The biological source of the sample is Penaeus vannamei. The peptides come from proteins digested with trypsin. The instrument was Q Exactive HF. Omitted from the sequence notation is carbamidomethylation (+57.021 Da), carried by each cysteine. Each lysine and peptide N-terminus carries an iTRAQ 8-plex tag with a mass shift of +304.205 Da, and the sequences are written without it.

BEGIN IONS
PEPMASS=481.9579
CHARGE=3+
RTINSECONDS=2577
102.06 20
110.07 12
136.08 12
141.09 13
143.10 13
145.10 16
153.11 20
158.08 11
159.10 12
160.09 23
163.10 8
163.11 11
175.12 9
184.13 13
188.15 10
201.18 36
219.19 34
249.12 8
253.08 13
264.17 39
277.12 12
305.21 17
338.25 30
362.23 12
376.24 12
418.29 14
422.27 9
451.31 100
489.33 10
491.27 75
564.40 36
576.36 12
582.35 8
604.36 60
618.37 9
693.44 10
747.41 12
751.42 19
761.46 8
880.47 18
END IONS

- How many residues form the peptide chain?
  A total of 7 residues.

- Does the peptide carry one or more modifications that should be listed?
  No, there is none to report.

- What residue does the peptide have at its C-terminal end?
  K = lysine.

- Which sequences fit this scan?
  GEIFELK
Chance of being right: 0.99

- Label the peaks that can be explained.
  102.06 → Imm-E
249.12 → internal-FE-CO
277.12 → internal-FE
305.21 → intact tag
362.23 → b1
451.31 → y1
491.27 → b2
564.40 → y2
576.36 → a3
604.36 → b3
693.44 → y3
751.42 → b4
880.47 → b5

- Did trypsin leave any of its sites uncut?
  None were missed.

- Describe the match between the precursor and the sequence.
  A theoretical m/z of 481.9604 puts the error at -5.2 ppm.

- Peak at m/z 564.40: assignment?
  The ion y2 accounts for m/z 564.40: the last 2 residues (LK), charge 1+.